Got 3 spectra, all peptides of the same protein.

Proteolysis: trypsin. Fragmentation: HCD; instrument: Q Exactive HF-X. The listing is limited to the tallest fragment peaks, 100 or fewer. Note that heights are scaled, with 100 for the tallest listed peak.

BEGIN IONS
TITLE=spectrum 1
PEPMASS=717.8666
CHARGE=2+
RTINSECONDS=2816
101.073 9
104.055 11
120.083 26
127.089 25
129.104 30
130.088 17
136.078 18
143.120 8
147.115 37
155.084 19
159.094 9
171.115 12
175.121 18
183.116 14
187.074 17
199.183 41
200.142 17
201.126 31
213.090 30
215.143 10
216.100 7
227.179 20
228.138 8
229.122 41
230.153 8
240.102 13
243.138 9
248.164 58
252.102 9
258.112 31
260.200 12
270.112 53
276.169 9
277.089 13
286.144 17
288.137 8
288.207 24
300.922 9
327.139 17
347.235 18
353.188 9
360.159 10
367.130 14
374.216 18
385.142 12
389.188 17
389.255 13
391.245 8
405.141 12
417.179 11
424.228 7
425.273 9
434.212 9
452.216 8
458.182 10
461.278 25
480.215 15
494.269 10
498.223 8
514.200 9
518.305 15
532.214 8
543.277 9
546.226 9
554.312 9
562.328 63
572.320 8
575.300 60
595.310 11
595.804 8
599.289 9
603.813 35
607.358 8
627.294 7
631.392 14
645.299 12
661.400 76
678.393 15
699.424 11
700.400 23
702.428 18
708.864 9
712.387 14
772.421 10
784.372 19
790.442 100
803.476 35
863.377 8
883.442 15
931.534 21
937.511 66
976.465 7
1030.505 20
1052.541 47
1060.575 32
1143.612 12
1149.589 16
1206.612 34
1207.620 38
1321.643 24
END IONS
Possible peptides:
#1 LDGPDFEVTNVTK 0.99
Ion assignments:
imm F: 120.083
int GP-CO: 127.089
y1-H2O: 129.104
y1-NH3: 130.088
y1: 147.115
int GP: 155.084
a2: 201.126
int PD: 213.090
int TN: 216.100
b2: 229.122
y2-H2O: 230.153
y2: 248.164
int DGP: 270.112
b3: 286.144
y3: 347.235
int PDF: 360.159
int DGPD: 385.142
y4: 461.278
b5-H2O: 480.215
b5: 498.223
y5: 562.328
y10++: 575.300
y11++: 603.813
b6: 645.299
y6: 661.400
prec-H2O++: 708.864
y7: 790.442
y8: 937.511
y9: 1052.541
y10: 1149.589
y11: 1206.612
y11 M+1: 1207.620
y12: 1321.643

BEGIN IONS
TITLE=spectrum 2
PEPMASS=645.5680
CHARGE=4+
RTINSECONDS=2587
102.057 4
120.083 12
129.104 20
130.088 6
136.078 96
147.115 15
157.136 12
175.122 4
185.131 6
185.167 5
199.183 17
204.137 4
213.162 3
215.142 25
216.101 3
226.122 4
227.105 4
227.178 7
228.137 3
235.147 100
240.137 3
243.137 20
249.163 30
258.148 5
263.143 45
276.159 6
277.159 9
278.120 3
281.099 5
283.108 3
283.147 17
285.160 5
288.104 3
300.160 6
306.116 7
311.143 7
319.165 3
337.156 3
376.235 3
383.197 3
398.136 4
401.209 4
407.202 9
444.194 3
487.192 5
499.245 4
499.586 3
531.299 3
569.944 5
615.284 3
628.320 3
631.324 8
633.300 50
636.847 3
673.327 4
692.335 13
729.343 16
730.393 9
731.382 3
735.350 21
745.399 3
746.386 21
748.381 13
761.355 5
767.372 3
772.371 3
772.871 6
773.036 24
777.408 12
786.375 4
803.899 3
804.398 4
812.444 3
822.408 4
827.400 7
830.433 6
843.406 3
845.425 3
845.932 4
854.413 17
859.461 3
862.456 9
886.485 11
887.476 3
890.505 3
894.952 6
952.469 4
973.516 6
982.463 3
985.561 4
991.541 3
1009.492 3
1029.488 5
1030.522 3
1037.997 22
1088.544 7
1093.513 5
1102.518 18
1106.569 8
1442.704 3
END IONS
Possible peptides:
#1 VYIEGNDEGKEEKDNILPEMEK 0.99
Ion assignments:
imm E: 102.057
y1-H2O: 129.104
y1-NH3: 130.088
imm Y: 136.078
y1: 147.115
int IL-CO: 199.183
int IE-CO: 215.142
int PE: 227.105
int IL: 227.178
int NI: 228.137
a2: 235.147
int IE: 243.137
int YI-CO: 249.163
y2-H2O: 258.148
b2: 263.143
y2: 276.159
int YI: 277.159
int IEG: 300.160
y3: 407.202
int PEME: 487.192
y5-H2O: 615.284
y5: 633.300
y17+++: 673.327
y18+++: 692.335
y19+++: 735.350
y6: 746.386
y21+++: 827.400
y14++: 830.433
y15++: 894.952
y16++: 952.469
y8: 973.516
y17++: 1009.492
y18-NH3++: 1029.488
y18++: 1037.997
y9: 1088.544
y19-H2O++: 1093.513
y19++: 1102.518

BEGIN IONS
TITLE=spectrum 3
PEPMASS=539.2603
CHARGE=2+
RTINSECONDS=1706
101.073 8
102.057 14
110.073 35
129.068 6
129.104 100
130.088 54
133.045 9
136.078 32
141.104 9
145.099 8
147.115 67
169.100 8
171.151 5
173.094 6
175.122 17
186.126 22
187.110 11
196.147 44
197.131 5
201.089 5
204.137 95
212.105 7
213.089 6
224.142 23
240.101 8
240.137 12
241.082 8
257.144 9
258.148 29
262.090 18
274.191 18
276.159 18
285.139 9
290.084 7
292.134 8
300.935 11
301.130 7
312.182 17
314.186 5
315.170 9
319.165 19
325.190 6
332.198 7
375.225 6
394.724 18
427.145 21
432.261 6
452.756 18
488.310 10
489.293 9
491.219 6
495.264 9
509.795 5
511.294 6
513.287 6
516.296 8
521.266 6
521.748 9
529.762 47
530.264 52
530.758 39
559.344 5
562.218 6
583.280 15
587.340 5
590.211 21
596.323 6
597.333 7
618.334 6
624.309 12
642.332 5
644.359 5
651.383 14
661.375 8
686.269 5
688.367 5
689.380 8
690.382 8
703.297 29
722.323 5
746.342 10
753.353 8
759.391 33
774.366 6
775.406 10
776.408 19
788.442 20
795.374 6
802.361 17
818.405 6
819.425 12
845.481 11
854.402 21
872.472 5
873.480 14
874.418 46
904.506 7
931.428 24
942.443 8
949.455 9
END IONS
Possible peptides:
#1 C[+57.0215]EHYLVEK 0.90
Ion assignments:
imm E: 102.057
imm H: 110.073
y1-H2O: 129.104
y1-NH3: 130.088
a1: 133.045
imm Y: 136.078
y1: 147.115
y2-H2O: 258.148
a2: 262.090
y2: 276.159
b2: 290.084
y3: 375.225
y6++: 394.724
b3: 427.145
y4: 488.310
int HYLV: 513.287
a4: 562.218
b4: 590.211
y5: 651.383
b5: 703.297
a6: 774.366
y6: 788.442
b6: 802.361

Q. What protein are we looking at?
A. DNA topoisomerase 1 (topA, A0AAW8RFP7, Carnobacterium divergens).

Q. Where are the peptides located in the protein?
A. LDGPDFEVTNVTK (232-244), VYIEGNDEGKEEKDNILPEMEK (418-439), CEHYLVEK (664-671).

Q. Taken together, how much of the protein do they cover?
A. 43 of 692 residues; coverage 6%.